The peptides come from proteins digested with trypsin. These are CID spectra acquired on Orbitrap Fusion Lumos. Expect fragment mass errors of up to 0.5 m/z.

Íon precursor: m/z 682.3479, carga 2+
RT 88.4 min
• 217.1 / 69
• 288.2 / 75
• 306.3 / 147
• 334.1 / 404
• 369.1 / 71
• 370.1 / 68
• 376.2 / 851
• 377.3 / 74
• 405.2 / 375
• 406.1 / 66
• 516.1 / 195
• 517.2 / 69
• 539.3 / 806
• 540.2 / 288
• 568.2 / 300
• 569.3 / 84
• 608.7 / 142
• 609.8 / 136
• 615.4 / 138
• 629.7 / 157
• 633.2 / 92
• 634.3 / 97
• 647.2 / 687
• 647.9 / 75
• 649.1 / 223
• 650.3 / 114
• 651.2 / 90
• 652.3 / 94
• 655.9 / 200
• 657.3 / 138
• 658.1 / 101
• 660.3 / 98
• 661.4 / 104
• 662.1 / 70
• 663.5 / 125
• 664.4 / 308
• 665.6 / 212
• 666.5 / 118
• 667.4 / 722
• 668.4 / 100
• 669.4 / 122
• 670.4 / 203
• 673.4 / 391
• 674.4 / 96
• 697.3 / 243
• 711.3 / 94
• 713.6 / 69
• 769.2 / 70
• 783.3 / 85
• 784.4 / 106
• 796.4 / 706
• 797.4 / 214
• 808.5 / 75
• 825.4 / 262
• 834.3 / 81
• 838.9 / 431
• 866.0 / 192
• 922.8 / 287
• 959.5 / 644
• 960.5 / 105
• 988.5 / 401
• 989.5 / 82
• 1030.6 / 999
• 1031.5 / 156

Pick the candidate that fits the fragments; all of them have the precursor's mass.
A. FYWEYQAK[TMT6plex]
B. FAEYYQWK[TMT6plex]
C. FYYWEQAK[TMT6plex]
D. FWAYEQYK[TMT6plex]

D.

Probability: 0.99
Fragment annotation: 376.2 y1+ +K[TMT6plex] | 539.3 y2+ +Y | 667.4 y3+ +Q | 796.4 y4+ +E | 959.5 y5+ +Y | 1030.6 y6+ +A | 334.1 b2+ +FW | 405.2 b3+ +A | 568.2 b4+ +Y | 697.3 b5+ +E | 825.4 b6+ +Q | 988.5 b7+ +Y | 306.3 a2+ | 673.4 parent-H2O++ | 406.1 b3+ M+1 | 540.2 y2+ M+1 | 569.3 b4+ M+1 | 668.4 y3+ M+1 | 797.4 y4+ M+1 | 960.5 y5+ M+1 | 989.5 b7+ M+1 | 1031.5 y6+ M+1